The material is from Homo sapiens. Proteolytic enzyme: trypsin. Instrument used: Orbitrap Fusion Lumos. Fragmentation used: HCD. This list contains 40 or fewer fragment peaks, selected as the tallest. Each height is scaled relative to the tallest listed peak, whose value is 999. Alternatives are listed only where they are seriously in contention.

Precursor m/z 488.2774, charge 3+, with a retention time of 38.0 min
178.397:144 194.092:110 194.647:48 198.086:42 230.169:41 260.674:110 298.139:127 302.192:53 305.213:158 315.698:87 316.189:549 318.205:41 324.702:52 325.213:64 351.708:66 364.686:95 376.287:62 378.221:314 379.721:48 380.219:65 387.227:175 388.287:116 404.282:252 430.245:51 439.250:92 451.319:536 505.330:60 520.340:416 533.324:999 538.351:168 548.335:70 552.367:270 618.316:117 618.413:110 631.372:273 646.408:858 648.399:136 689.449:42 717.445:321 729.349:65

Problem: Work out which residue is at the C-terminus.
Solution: It is lysine (K).

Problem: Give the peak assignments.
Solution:
451.319	y1
618.316	y2
404.282	b1
533.324	b2
646.408	b3
717.445	b4
520.340	y2-98
260.674	y2-98^2
648.399	y3-98
729.349	y3-17
324.702	y3-98^2
364.686	y3-18^2
376.287	a1
505.330	a2
618.413	a3
689.449	a4
305.213	intact tag

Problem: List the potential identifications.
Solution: [TMTpro]-VELAQS[Phospho]K[TMTpro] (secure)

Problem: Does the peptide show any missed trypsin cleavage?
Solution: Zero missed sites.